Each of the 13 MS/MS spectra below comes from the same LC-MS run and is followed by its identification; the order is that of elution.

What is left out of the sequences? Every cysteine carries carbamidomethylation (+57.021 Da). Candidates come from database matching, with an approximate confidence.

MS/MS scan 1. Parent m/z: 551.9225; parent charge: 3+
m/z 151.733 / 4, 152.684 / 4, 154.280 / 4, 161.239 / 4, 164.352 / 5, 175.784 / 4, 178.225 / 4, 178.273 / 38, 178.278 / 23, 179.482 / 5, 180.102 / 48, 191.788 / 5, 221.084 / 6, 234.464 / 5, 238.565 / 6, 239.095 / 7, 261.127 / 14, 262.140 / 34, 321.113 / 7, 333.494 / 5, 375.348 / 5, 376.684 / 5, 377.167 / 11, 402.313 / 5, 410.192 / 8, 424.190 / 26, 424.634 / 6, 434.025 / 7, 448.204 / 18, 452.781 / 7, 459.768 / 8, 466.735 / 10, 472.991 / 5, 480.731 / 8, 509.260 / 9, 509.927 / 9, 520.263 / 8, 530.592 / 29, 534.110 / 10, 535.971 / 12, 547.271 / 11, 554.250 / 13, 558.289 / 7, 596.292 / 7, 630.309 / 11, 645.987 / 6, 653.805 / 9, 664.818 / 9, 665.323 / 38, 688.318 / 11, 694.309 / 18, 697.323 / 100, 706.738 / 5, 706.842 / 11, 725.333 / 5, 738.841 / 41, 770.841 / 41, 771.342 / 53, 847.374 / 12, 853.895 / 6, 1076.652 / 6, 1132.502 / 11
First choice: IM[Oxidation]SDRNNLM[Oxidation]VADDK
Match confidence: confident, 99%
Elemental formula: C65H112N20O26S2
Mass error: -2.5 ppm
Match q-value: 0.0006
Precursor neutral mass: 1652.746 Da
Identified fragments:
b2: 261.127
y2: 262.140
y3: 377.167
b7^2+: 424.190
y4: 448.204
b8^2+: 480.731
parent-CH4SO^3+: 530.592
y5: 547.271
b9^2+: 554.250
y10^2+: 596.292
y6-CH4SO: 630.309
y11^2+: 653.805
y12-CH4SO^2+: 665.323
y12-H2O^2+: 688.318
y6: 694.309
y12^2+: 697.323
y13-CH4SO^2+: 738.841
y13^2+: 770.841
y13^2+ M+1: 771.342
b7: 847.374

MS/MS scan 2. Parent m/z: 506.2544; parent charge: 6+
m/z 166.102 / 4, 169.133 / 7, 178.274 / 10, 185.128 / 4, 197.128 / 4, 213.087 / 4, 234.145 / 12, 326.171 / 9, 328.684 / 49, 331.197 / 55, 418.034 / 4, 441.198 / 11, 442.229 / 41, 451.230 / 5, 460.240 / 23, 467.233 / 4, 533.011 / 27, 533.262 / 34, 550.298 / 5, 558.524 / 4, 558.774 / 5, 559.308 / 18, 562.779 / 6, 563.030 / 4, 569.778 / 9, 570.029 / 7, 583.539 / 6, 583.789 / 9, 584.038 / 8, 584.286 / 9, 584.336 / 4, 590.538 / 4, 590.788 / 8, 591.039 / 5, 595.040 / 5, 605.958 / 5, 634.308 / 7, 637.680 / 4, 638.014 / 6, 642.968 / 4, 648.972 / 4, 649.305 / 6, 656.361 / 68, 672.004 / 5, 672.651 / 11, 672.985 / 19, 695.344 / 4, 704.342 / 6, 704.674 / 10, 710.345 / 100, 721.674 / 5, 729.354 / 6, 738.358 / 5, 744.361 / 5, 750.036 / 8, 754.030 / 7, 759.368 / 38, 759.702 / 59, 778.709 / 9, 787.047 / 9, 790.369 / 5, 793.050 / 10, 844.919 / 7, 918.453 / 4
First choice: LAEHVTYVHMHNKQPDLDFTPVEPSK
Match confidence: confident, 99%
Elemental formula: C136H206N36O41S
Mass error: -1.1 ppm
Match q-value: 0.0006
Precursor neutral mass: 3031.483 Da
Identified fragments:
y3^2+: 166.102
internal-PV-CO: 169.133
b2: 185.128
internal-PV: 197.128
internal-PD: 213.087
y2: 234.145
internal-PDL: 326.171
y6^2+: 328.684
y3: 331.197
internal-PDLD: 441.198
y4-H2O: 442.229
b4: 451.230
y4: 460.240
b5: 550.298
y5: 559.308
b16^3+: 634.308
y6: 656.361
b17^3+: 672.004
b18^3+: 710.345
b19^3+: 759.368
b19^3+ M+1: 759.702
b20^3+: 793.050
b14^2+: 844.919

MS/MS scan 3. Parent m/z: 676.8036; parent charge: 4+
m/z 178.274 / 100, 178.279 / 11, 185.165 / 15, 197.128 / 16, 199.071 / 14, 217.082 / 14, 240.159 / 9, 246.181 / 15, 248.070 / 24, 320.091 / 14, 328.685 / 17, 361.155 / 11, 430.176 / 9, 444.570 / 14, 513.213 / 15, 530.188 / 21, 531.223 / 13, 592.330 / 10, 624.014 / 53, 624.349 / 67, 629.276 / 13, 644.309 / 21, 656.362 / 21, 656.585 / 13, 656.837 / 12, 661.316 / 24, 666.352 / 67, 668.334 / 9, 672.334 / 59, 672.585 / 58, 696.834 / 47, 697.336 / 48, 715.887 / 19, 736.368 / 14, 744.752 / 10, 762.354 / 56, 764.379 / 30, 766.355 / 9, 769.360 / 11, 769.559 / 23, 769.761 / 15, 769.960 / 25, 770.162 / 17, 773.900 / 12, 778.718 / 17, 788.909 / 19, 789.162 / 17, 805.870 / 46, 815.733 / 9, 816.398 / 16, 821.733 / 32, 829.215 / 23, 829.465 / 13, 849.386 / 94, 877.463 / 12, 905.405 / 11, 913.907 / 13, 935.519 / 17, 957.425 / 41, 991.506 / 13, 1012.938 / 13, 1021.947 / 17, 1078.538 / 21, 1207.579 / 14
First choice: SCLSTIESESSMANESNIGDESTKK
Match confidence: confident, 99%
Elemental formula: C106H178N30O48S2
Mass error: +0.1 ppm
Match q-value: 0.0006
Precursor neutral mass: 2703.185 Da
Identified fragments:
b2: 248.070
b3: 361.155
b4-H2O: 430.176
b5-H2O: 531.223
y5: 592.330
b6-H2O: 644.309
y12^2+: 661.316
y13^2+: 696.834
y13^2+ M+1: 697.336
y14^2+: 762.354
y7: 764.379
y15^2+: 805.870
y16^2+: 849.386
y8: 877.463
y17^2+: 913.907
y18^2+: 957.425
y9: 991.506
y19-H2O^2+: 1012.938
y19^2+: 1021.947
y10: 1078.538
y11: 1207.579

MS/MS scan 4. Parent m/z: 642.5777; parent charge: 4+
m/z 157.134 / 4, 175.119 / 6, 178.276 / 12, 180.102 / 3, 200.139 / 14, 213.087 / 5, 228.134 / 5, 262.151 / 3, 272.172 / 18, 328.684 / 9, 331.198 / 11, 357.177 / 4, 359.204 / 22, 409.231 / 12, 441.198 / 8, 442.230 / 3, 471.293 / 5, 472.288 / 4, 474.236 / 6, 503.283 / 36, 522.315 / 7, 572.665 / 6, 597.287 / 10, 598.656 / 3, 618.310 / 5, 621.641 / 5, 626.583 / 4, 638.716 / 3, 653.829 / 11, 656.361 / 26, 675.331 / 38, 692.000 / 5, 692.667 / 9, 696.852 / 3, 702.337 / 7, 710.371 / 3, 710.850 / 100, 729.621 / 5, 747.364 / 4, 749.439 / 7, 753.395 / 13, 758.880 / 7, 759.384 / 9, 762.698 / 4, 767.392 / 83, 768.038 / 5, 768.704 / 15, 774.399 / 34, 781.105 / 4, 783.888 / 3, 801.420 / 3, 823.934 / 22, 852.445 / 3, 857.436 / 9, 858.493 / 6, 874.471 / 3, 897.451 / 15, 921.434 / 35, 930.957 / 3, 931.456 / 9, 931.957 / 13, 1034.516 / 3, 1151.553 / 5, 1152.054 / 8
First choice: NLENGSHLRGDINILM[Oxidation]VGDPSTAK
Match confidence: probable, 90%
Elemental formula: C107H179N33O38S
Mass error: +0.3 ppm
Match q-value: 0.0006
Precursor neutral mass: 2566.282 Da
Identified fragments:
a2: 200.139
internal-DP: 213.087
b2: 228.134
b3: 357.177
b13^3+: 474.236
y5: 503.283
b11^2+: 597.287
y6: 618.310
b12^2+: 653.829
y7: 675.331
b13-NH3^2+: 702.337
b13^2+: 710.850
b14-NH3^2+: 758.880
b14-NH3^2+ M+1: 759.384
b14^2+: 767.392
y8: 774.399
b15^2+: 823.934
y9-CH4SO: 857.436
b16^2+: 897.451
y9: 921.434
y10: 1034.516

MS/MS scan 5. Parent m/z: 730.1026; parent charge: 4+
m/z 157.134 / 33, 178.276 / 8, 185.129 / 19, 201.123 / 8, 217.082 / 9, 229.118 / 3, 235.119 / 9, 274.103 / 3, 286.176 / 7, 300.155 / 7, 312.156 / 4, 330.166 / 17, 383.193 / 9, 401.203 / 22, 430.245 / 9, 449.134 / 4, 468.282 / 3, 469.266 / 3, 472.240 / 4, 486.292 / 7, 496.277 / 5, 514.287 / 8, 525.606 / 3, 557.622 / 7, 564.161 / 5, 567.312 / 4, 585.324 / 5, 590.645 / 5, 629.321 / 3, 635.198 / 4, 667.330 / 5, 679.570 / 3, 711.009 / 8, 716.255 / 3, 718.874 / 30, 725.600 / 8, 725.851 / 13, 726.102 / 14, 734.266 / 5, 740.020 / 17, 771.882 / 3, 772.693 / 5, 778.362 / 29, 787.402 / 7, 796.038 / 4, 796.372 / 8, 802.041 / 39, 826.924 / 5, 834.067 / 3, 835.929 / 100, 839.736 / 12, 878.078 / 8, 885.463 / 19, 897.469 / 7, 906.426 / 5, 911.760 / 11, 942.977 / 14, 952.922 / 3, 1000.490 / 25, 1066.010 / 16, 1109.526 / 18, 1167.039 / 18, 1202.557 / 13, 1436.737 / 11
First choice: ALTDLADSMDDVPHPNASAVSSRHPWK
Match confidence: confident, 99%
Elemental formula: C125H193N37O42S
Mass error: -0.4 ppm
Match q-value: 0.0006
Precursor neutral mass: 2916.381 Da
Identified fragments:
a2: 157.134
b2: 185.129
internal-DL-CO: 201.123
internal-TD: 217.082
internal-DL: 229.118
internal-PH: 235.119
internal-ADS: 274.103
b3: 286.176
internal-DLA: 300.155
internal-DVP: 312.156
internal-LTD: 330.166
b4-H2O: 383.193
b4: 401.203
y3: 430.245
internal-DSMD: 449.134
a5: 486.292
b5-H2O: 496.277
b5: 514.287
y15^3+: 557.622
b6: 585.324
y16^3+: 590.645
y18^3+: 667.330
y19^3+: 711.009
y13^2+: 718.874
parent-H2O^4+: 725.600
parent-NH3^4+: 725.851
parent-NH3^4+ M+1: 726.102
y20^3+: 740.020
y21^3+: 778.362
y14^2+: 787.402
y22^3+: 802.041
y15-H2O^2+: 826.924
y15^2+: 835.929
y23^3+: 839.736
y24^3+: 878.078
y16^2+: 885.463
y7: 897.469
y25^3+: 911.760
y17^2+: 942.977
b19-NH3^2+: 952.922
y18^2+: 1000.490
y19^2+: 1066.010
y20^2+: 1109.526
y21^2+: 1167.039
y22^2+: 1202.557
y13: 1436.737

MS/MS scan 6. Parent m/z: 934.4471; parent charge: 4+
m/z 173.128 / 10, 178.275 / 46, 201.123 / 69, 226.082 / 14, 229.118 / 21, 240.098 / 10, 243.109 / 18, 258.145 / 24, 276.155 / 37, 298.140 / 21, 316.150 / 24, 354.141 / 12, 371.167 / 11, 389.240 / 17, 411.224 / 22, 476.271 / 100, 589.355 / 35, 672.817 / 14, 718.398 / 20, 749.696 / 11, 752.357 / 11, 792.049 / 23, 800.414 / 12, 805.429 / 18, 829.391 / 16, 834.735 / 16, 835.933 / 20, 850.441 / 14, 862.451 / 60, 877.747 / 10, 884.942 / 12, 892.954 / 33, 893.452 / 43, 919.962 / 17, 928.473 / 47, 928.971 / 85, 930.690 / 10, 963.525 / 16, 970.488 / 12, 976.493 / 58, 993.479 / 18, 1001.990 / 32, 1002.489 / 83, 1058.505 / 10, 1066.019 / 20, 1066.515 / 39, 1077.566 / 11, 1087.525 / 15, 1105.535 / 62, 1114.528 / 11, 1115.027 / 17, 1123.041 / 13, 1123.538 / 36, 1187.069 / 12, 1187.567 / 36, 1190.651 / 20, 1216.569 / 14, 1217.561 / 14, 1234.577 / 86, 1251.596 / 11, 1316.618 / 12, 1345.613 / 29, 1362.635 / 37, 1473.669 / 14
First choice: DISIANHVINIHTGNANAM[Oxidation]QNQQEENGSEISIEK
Match confidence: confident, 99%
Elemental formula: C153H248N48O59S
Mass error: -0.2 ppm
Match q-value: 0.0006
Precursor neutral mass: 3733.759 Da
Identified fragments:
a2: 201.123
b2: 229.118
internal-QN: 243.109
y2-H2O: 258.145
y2: 276.155
b3-H2O: 298.140
b3: 316.150
internal-QNQ: 371.167
y3: 389.240
b4-H2O: 411.224
y4: 476.271
y5: 589.355
y12-H2O^2+: 672.817
y6: 718.398
b15^2+: 800.414
y7: 805.429
b16^2+: 835.933
b8: 850.441
y8: 862.451
b17^2+: 892.954
b17^2+ M+1: 893.452
b18-NH3^2+: 919.962
b18^2+: 928.473
b18^2+ M+1: 928.971
b9: 963.525
y9: 976.493
b19-NH3^2+: 993.479
b19^2+: 1001.990
b20^2+: 1066.019
b20^2+ M+1: 1066.515
b10: 1077.566
y10-H2O: 1087.525
y10: 1105.535
b21-NH3^2+: 1114.528
b21-NH3^2+ M+1: 1115.027
b21^2+: 1123.041
b22^2+: 1187.069
b11: 1190.651
y11-H2O: 1216.569
y11-NH3: 1217.561
y11: 1234.577
y12-NH3: 1345.613
y12: 1362.635
y13-NH3: 1473.669

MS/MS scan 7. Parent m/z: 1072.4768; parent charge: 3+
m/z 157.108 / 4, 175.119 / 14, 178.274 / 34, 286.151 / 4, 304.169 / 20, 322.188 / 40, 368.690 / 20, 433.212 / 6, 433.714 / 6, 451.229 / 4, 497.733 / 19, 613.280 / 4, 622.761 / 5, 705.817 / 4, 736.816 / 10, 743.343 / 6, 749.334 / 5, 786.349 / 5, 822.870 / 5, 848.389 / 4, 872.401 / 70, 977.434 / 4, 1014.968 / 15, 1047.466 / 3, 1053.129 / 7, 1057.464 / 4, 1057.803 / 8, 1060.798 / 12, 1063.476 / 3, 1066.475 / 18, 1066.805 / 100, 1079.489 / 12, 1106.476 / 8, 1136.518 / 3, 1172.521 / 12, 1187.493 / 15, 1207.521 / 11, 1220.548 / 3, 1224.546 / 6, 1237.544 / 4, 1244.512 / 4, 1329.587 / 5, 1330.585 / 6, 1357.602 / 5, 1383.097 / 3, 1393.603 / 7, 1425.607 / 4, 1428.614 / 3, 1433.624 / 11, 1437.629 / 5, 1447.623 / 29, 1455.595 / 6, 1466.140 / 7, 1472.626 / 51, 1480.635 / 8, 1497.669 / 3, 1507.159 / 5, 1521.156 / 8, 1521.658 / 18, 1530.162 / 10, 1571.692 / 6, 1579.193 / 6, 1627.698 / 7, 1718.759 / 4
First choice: REGNTANEGEEGLDVFSWTEEEEREFR
Match confidence: confident, 99%
Elemental formula: C135H199N39O53
Mass error: +0.3 ppm
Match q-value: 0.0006
Precursor neutral mass: 3214.409 Da
Identified fragments:
y1-H2O: 157.108
y1: 175.119
b2: 286.151
y4^2+: 304.169
y2: 322.188
y5^2+: 368.690
y6^2+: 433.212
y6^2+ M+1: 433.714
y3: 451.229
y7^2+: 497.733
b12^2+: 622.761
y10^2+: 705.817
b14^2+: 736.816
b7: 743.343
y11^2+: 749.334
b15^2+: 786.349
y12^2+: 822.870
y6-NH3: 848.389
y7-NH3: 977.434
y16^2+: 1014.968
parent-H2O^3+: 1066.475
parent-NH3^3+: 1066.805
y17^2+: 1079.489
y8-NH3: 1106.476
y19^2+: 1172.521
b11: 1187.493
y9-NH3: 1207.521
y9: 1224.546
b12: 1244.512
y22^2+: 1329.587
b13: 1357.602
b24^2+: 1383.097
y10-NH3: 1393.603
y24-NH3^2+: 1428.614
b25^2+: 1447.623
b14-NH3: 1455.595
b14: 1472.626
y11-NH3: 1480.635
y11: 1497.669
b26^2+: 1521.156
y26-NH3^2+: 1521.658
y26^2+: 1530.162
b15: 1571.692
y12-NH3: 1627.698
b16: 1718.759

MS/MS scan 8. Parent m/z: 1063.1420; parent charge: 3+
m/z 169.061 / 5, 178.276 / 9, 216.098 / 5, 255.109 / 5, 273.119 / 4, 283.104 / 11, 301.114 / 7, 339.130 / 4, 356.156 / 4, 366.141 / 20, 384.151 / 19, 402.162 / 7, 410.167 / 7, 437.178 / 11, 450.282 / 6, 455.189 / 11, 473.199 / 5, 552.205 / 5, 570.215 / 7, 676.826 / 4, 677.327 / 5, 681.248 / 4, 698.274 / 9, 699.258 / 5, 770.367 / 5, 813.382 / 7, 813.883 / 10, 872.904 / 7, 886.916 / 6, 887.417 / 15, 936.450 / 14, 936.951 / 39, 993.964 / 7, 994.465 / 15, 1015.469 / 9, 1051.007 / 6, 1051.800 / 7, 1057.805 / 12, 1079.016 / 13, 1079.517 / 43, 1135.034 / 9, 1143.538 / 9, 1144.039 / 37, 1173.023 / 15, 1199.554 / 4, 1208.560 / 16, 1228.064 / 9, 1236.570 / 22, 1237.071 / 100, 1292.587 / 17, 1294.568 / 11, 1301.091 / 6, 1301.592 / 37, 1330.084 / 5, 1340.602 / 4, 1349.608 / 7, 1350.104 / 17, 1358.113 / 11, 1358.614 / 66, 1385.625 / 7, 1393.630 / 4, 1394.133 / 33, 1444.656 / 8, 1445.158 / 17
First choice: EGNTANEGEEGLDVFSWTEEEEREFRK
Match confidence: confident, 99%
Elemental formula: C135H199N37O53
Mass error: +0.9 ppm
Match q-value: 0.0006
Precursor neutral mass: 3186.404 Da
Identified fragments:
b2-H2O: 169.061
a3: 273.119
b3-H2O: 283.104
b3: 301.114
b4-H2O: 384.151
b4: 402.162
y3: 450.282
b5-H2O: 455.189
b5: 473.199
b6-NH3: 570.215
y10^2+: 676.826
y10^2+ M+1: 677.327
b7-H2O: 698.274
b7-NH3: 699.258
y12^2+: 813.382
y12^2+ M+1: 813.883
y13^2+: 886.916
y14^2+: 936.450
y15^2+: 993.964
y15^2+ M+1: 994.465
y17^2+: 1079.016
y18-NH3^2+: 1135.034
y18^2+: 1143.538
y19-NH3^2+: 1199.554
y20-NH3^2+: 1228.064
y20^2+: 1236.570
y21-NH3^2+: 1292.587
y21^2+: 1301.091
y22-NH3^2+: 1349.608
y22-NH3^2+ M+1: 1350.104
y22^2+: 1358.113
y23^2+: 1393.630

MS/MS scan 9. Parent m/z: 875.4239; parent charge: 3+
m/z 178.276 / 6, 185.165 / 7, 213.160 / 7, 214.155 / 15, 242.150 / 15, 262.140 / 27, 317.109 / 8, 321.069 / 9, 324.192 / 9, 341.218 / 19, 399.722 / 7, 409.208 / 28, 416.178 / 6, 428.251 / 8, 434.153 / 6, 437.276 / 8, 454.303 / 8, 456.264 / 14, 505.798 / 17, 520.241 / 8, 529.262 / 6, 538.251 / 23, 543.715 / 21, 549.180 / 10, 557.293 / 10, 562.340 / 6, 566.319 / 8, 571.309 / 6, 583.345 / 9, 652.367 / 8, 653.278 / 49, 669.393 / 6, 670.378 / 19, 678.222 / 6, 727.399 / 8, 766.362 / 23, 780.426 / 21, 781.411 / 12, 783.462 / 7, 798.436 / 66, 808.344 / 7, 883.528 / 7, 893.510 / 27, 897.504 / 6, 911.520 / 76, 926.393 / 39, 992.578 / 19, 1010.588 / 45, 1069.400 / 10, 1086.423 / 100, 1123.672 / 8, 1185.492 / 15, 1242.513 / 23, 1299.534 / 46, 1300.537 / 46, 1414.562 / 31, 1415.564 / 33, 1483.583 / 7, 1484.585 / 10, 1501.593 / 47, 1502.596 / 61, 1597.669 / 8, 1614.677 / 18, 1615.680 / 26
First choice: QLVLESGALVLSDGGVCCIDEFDK
Match confidence: confident, 99%
Elemental formula: C112H182N28O40S2
Mass error: -0.4 ppm
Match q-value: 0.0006
Precursor neutral mass: 2623.250 Da
Identified fragments:
internal-LV-CO: 185.165
internal-LV: 213.160
a2: 214.155
b2: 242.150
y2: 262.140
internal-SDGG: 317.109
internal-CC: 321.069
b3-NH3: 324.192
b3: 341.218
y3: 409.208
internal-CCI: 434.153
b4-NH3: 437.276
b4: 454.303
y4-H2O: 520.241
y4: 538.251
y8^2+: 543.715
internal-CCID: 549.180
b5-NH3: 566.319
b5: 583.345
b6-H2O: 652.367
y5: 653.278
b6: 670.378
b7: 727.399
y6: 766.362
b8-H2O: 780.426
b8-NH3: 781.411
b8: 798.436
a9: 883.528
b9-H2O: 893.510
b9: 911.520
y7: 926.393
b10-H2O: 992.578
b10: 1010.588
y8-NH3: 1069.400
y8: 1086.423
b11: 1123.672
y9: 1185.492
y10: 1242.513
y11: 1299.534
y11 M+1: 1300.537
y12: 1414.562
y12 M+1: 1415.564
y13-H2O: 1483.583
y13-H2O M+1: 1484.585
y13: 1501.593
y13 M+1: 1502.596
y14: 1614.677
y14 M+1: 1615.680

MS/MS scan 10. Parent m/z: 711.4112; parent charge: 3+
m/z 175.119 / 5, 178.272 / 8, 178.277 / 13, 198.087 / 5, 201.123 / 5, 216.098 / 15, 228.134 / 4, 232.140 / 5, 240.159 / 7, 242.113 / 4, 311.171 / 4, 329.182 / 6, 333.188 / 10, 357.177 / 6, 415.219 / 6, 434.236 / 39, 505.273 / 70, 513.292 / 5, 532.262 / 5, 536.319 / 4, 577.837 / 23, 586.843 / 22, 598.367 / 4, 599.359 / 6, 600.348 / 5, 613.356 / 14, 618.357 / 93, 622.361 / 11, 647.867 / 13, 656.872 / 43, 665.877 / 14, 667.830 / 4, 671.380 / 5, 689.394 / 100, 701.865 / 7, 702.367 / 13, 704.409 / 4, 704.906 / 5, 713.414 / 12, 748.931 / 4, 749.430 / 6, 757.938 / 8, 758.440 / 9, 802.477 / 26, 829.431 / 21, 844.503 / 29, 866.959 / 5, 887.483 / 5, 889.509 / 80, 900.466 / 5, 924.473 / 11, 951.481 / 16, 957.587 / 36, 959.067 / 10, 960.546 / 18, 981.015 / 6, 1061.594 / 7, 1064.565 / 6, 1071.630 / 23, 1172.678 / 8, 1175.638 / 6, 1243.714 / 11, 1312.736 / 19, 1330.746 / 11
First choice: SQLLRFVLNTASLAIATTGR
Match confidence: confident, 99%
Elemental formula: C94H162N28O28
Mass error: +0.2 ppm
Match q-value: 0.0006
Precursor neutral mass: 2131.212 Da
Identified fragments:
y1: 175.119
b2-H2O: 198.087
internal-SL: 201.123
b2: 216.098
internal-LN: 228.134
y2: 232.140
b3-H2O: 311.171
b3: 329.182
y3: 333.188
y4: 434.236
y5: 505.273
b9^2+: 536.319
b10-H2O^2+: 577.837
b10^2+: 586.843
b5: 598.367
y6-H2O: 600.348
b11-H2O^2+: 613.356
y6: 618.357
b11^2+: 622.361
b12-H2O^2+: 656.872
b12^2+: 665.877
y7-H2O: 671.380
y7: 689.394
b13-H2O^2+: 713.414
b14-H2O^2+: 748.931
b14-NH3^2+: 749.430
b14^2+: 757.938
b14^2+ M+1: 758.440
y8: 802.477
b7: 844.503
y9: 889.509
b8: 957.587
y18^2+: 959.067
y10: 960.546
y11: 1061.594
b9: 1071.630
b10: 1172.678
y12: 1175.638
b11: 1243.714
b12-H2O: 1312.736
b12: 1330.746

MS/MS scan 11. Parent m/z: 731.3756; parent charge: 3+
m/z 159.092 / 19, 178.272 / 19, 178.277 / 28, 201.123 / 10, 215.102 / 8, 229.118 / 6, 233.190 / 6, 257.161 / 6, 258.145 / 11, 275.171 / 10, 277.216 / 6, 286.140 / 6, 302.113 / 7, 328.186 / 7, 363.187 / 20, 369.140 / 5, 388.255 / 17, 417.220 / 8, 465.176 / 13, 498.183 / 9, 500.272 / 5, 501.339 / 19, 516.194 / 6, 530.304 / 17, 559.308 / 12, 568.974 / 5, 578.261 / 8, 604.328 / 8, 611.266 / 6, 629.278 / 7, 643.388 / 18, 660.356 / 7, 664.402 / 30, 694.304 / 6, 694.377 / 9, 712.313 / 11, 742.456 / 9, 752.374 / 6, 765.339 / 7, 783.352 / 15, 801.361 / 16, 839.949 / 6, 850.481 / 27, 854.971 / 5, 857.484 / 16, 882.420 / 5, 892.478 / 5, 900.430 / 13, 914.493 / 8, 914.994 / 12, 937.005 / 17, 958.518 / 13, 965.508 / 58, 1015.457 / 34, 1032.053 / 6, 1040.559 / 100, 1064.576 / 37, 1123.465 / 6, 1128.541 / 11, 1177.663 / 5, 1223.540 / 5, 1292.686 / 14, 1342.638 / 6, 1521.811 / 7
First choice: EGAEELTAVDIVDWYLLQK
Match confidence: confident, 99%
Elemental formula: C100H154N22O33
Mass error: +0.0 ppm
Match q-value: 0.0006
Precursor neutral mass: 2191.105 Da
Identified fragments:
imm. W: 159.092
internal-DI-CO: 201.123
internal-VD: 215.102
internal-DI: 229.118
y2-H2O: 257.161
y2-NH3: 258.145
y2: 275.171
internal-AVD: 286.140
internal-DW: 302.113
internal-VDI: 328.186
b4-H2O: 369.140
y3: 388.255
internal-DWY: 465.176
b5-H2O: 498.183
y4: 501.339
b5: 516.194
internal-DWYL: 578.261
b6-H2O: 611.266
b6: 629.278
y5: 664.402
b7-H2O: 712.313
b8-H2O: 783.352
b8: 801.361
y6: 850.481
b9-H2O: 882.420
b9: 900.430
y7: 965.508
b10: 1015.457
y8: 1064.576
b11: 1128.541
y9: 1177.663
y10: 1292.686
b13: 1342.638

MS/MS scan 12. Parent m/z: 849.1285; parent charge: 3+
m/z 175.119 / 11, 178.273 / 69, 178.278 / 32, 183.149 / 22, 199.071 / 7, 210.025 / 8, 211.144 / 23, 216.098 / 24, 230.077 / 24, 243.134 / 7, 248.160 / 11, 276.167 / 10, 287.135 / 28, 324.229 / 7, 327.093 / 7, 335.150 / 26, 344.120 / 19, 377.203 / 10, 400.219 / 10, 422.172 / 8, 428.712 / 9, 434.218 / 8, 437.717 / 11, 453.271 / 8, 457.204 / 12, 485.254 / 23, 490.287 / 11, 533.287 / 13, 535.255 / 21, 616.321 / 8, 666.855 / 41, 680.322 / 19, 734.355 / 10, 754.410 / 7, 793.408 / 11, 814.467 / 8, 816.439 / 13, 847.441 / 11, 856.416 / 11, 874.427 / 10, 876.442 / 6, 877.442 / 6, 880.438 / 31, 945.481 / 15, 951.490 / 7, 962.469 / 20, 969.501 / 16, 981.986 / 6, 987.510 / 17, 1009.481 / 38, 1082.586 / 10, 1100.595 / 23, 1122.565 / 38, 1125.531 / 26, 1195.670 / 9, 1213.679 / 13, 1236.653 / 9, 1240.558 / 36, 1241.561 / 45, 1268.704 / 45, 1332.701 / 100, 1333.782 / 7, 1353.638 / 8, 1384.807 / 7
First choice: SQAINTSATILLPLIESLM[Oxidation]VVCR
Match confidence: confident, 99%
Elemental formula: C110H193N29O35S2
Mass error: -0.7 ppm
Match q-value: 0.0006
Precursor neutral mass: 2544.364 Da
Identified fragments:
y1: 175.119
internal-LP-CO: 183.149
b2-NH3: 199.071
internal-LP: 211.144
b2: 216.098
internal-IE: 243.134
b3: 287.135
internal-LLP: 324.229
y2: 335.150
b4: 400.219
y3: 434.218
internal-PLIE: 453.271
y4: 533.287
y5-CH4SO: 616.321
y11^2+: 666.855
y5: 680.322
y6: 793.408
y7-CH4SO: 816.439
b9-H2O: 856.416
b9: 874.427
y7: 880.438
y8-CH4SO: 945.481
b10-H2O: 969.501
b10: 987.510
y8: 1009.481
b11-H2O: 1082.586
b11: 1100.595
y9: 1122.565
b12-H2O: 1195.670
b12: 1213.679
y11-CH4SO: 1268.704
y11: 1332.701

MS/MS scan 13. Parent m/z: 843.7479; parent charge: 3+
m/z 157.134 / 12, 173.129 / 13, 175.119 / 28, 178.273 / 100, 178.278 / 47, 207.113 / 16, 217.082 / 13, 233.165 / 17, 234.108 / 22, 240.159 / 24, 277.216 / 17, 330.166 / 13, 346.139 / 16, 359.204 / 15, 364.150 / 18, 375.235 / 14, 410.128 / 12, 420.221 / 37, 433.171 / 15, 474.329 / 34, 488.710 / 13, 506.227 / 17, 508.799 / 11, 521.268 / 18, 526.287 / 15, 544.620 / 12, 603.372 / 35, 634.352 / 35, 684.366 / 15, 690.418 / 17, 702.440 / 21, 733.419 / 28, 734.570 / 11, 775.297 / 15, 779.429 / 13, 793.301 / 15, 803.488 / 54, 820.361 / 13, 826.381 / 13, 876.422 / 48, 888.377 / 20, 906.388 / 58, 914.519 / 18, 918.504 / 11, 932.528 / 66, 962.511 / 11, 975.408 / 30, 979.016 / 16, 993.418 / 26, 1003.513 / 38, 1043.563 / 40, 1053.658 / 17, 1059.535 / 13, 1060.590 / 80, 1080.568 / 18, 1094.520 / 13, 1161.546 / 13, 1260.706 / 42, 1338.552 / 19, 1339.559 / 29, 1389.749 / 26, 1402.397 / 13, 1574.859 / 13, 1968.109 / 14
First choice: ISM[Oxidation]GSGEEVSFESLQETVETLLK
Match confidence: probable, 90%
Elemental formula: C108H177N25O42S
Mass error: +0.6 ppm
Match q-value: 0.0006
Precursor neutral mass: 2528.222 Da
Identified fragments:
a2: 173.129
internal-ESL: 330.166
internal-SFE-H2O: 346.139
internal-SFE: 364.150
y4: 474.329
y5: 603.372
y6: 702.440
y7: 803.488
b9-H2O: 888.377
b9: 906.388
y8-H2O: 914.519
y8: 932.528
b10-H2O: 975.408
b10: 993.418
y9-NH3: 1043.563
y9: 1060.590
y11: 1260.706
b13-H2O: 1338.552
b13-H2O M+1: 1339.559
y12: 1389.749

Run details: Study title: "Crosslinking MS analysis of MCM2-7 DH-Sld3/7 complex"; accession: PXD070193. This sample is of Saccharomyces cerevisiae origin. Recorded for this sample: run type: fraction series; material: purified MCM2-7 double hexamer-Sld3/Sld7 protein complex; treatment: BS3 crosslinking; dose: 5 mM BS3; extract: tryptic peptides, size exclusion enriched crosslinked peptides; fraction: SEC fraction 7. The digesting enzyme was trypsin. For these measurements the instrument was Orbitrap Fusion Lumos.